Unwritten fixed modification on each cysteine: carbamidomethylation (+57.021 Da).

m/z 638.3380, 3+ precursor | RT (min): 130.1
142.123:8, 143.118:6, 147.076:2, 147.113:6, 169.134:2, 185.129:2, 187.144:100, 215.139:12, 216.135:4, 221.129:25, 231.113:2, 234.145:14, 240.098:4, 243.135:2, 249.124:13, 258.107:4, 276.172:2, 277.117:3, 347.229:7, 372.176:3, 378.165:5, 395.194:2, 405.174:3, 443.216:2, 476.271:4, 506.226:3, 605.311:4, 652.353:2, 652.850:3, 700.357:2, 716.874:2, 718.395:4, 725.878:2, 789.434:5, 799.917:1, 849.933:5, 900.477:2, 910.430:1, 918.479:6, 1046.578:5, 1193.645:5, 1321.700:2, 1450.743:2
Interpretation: TITFEQFKEALEELSK
Probability correct: 0.99
PTMs: none
Formula: C87H137N19O29
Calculated mass: 1911.9830 Da
Intensity explained: 91%
Bond coverage: 13 of 15
Identified fragments: y1 (147.113); internal-AL (185.129); a2 (187.144); b2 (215.139); y2-H2O (216.135); internal-TF-CO (221.129); internal-TF-H2O (231.113); y2 (234.145); internal-EQ-H2O (240.098); internal-LE (243.135); internal-TF (249.124); internal-EQ (258.107); internal-FK (276.172); internal-FE (277.117); y3 (347.229); internal-LEE (372.176); internal-TFE (378.165); internal-FEQ (405.174); internal-EALE (443.216); y4 (476.271); internal-TFEQ (506.226); y5 (605.311); y11-H2O++ (652.353); y11-H2O++ isotope (652.850); y12-H2O++ (716.874); y6 (718.395); y12++ (725.878); y7 (789.434); y14++ (849.933); y8 (918.479); y9 (1046.578); y10 (1193.645); y11 (1321.700); y12 (1450.743)

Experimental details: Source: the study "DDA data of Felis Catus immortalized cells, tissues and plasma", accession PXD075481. Sample from Felis catus. Sample conditions: material: brain tissue; health: healthy. Digestion protease: trypsin. MS instrument: Q Exactive HF | fragmentation: HCD.